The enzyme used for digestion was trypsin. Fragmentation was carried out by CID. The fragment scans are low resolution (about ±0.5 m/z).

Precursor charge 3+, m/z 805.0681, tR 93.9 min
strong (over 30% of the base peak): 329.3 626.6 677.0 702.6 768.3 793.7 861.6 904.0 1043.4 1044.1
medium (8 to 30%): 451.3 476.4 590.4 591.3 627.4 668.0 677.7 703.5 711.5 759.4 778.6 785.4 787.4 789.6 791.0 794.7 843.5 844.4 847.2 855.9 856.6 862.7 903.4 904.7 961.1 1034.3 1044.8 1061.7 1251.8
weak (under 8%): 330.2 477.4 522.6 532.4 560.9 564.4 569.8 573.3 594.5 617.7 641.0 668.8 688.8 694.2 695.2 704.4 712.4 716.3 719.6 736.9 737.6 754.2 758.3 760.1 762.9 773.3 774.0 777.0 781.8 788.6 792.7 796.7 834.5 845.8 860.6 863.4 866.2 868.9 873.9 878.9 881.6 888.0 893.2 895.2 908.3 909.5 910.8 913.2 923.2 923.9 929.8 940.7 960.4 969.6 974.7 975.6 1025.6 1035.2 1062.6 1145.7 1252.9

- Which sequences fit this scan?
  (tmtpro)-C(cam)QGSGDDNLTSLGTLNFPGR
Reliability: confident
Alternatives: none found

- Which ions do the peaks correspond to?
  1043.4 b17++
768.3 b12-H2O++
626.6 b9++
861.6 y8
677.0 b10++
329.3 y3
476.4 y4
862.7 y8 M+1
711.5 b11-H2O++
903.4 b15-H2O++
590.4 y5
703.5 y6
1034.3 b17-H2O++
847.2 b14-H2O++
844.4 y8-NH3
668.0 b10-H2O++
843.5 y8-H2O
855.9 b14++
591.3 y5 M+1
1061.7 y10
1251.8 b9
704.4 y6 M+1
969.6 b16++
1062.6 y10 M+1
477.4 y4 M+1
1252.9 b9 M+1

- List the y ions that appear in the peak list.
  y3, y4, y5, y6, y8 and y10.

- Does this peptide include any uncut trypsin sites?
  It has none.

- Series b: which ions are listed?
  b9, b10, b14, b16 and b17.